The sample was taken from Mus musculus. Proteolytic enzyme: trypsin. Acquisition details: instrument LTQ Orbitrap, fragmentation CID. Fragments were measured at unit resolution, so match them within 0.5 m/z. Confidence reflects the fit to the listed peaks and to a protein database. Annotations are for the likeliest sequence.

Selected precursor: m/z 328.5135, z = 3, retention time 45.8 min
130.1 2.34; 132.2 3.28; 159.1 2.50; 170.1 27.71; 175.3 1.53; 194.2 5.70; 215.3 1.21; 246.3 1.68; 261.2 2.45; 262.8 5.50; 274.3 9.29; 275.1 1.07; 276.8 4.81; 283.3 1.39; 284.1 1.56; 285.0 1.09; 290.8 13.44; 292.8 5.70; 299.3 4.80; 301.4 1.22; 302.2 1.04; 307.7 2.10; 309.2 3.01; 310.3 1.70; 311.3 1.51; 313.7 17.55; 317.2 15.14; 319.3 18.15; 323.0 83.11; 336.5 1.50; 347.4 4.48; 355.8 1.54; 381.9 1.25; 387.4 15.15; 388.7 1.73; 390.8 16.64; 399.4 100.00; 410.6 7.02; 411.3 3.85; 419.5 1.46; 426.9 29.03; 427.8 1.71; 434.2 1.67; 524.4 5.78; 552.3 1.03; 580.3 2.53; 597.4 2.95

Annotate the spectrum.
y2 = 274.3 | y3 = 387.4 | y4 = 524.4 | y4^2 = 262.8 | y6^2 = 399.4 | b4 = 597.4 | b4^2 = 299.3 | y5^2 or a2 = 319.3 | precursor-H2O^3 = 323.0

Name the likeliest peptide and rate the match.
WC(+57.02)LHIVR
Conf.: near certain, 99%

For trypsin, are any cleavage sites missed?
There are none.

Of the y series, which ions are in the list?
y2, y3, y4 and y6.

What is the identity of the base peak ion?
mz=399.4; ion=y6^2; description=the last 6 residues (CLHIVR), charge 2+